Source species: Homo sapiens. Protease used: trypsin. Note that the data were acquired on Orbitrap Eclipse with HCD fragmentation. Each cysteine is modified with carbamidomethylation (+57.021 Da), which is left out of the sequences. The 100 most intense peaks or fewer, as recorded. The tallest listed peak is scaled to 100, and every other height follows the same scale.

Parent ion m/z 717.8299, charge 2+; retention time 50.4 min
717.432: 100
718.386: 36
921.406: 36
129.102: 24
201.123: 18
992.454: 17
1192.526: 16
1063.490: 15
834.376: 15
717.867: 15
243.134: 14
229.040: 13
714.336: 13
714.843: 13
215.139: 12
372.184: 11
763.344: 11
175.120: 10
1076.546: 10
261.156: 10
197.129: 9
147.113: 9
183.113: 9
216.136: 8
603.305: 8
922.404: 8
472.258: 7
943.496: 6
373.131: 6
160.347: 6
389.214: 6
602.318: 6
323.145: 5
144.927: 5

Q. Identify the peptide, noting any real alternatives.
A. ELEAASACLDEAR 0.98

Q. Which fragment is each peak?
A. {"175.120": "y1", "603.305": "y5", "763.344": "y6", "834.376": "y7", "921.406": "y8", "992.454": "y9", "1063.490": "y10", "1192.526": "y11", "243.134": "b2", "372.184": "b3", "215.139": "a2", "922.404": "y8 isotope"}

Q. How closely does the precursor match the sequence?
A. The m/z should be 717.8301 in theory, so the error is -0.3 ppm.

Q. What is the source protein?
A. Ankyrin repeat domain-containing protein 24 (ANKRD24, Q8TF21), residues 807 to 819.

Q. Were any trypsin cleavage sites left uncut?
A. No missed sites.

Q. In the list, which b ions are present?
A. b2 and b3.